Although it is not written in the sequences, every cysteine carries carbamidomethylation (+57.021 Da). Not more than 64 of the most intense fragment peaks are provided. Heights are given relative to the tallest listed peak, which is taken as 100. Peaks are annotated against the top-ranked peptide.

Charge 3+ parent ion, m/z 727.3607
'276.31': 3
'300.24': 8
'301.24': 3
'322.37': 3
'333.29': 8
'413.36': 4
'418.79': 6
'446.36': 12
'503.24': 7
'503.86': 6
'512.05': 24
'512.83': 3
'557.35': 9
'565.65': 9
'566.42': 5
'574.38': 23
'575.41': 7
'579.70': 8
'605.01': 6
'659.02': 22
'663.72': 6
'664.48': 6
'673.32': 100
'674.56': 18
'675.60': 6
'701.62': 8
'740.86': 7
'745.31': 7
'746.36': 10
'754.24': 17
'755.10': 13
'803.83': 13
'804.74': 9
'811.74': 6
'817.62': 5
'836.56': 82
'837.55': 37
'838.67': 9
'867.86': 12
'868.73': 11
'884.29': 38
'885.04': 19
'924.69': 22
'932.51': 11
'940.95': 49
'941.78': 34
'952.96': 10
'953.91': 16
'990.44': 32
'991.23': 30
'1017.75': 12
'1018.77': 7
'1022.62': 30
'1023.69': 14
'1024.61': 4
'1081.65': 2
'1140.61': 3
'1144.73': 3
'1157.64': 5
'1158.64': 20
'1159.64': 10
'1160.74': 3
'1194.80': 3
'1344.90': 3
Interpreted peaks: 276.31: y2 +EK; 333.29: y3 +G; 446.36: y4 +I; 574.38: y5 +Q; 836.56: y7 +YV; 418.79: y7^2; 1022.62: y8 +W; 512.05: y8^2; 605.01: y9^2 +W; 884.29: y15^2; 940.95: y16^2 +I; 990.44: y17^2 +V; 300.24: b3 +AEV; 413.36: b4 +I; 1158.64: b11; 803.83: b14^2 +WYV; 867.86: b15^2 +Q; 924.69: b16^2 +I; 952.96: b17^2 +G; 1017.75: b18^2 +E; 557.35: y5-NH3; 1140.61: b11-H2O; 575.41: y5 13C; 837.55: y7 13C; 1023.69: y8 13C; 1159.64: b11 13C
What it could be:
  AEVIDKN(+0.98)SGGWWYVQIGEK [0.90]
PTMs: deamidation on N7 | Chemical formula: C100H146N24O31 | Monoisotopic mass: 2179.0586 Da | Precursor error: +0.8 ppm | Explained intensity: 53% | From protein: SH3 and PX domain-containing protein 2A (SH3PXD2A, Q5TCZ1) | Taxon: Homo sapiens | Precursor neutral mass: 2179.060 Da

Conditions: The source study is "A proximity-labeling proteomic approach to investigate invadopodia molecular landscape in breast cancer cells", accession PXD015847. This one is from Homo sapiens. Sample details: strain: MDA-MB-231; material: cells; extract: avidin pulldown of biotinylated proteins. The digest was prepared with trypsin. Instrument of acquisition: LTQ Orbitrap Velos. Low-resolution MS/MS; allow 0.5 m/z on fragment masses.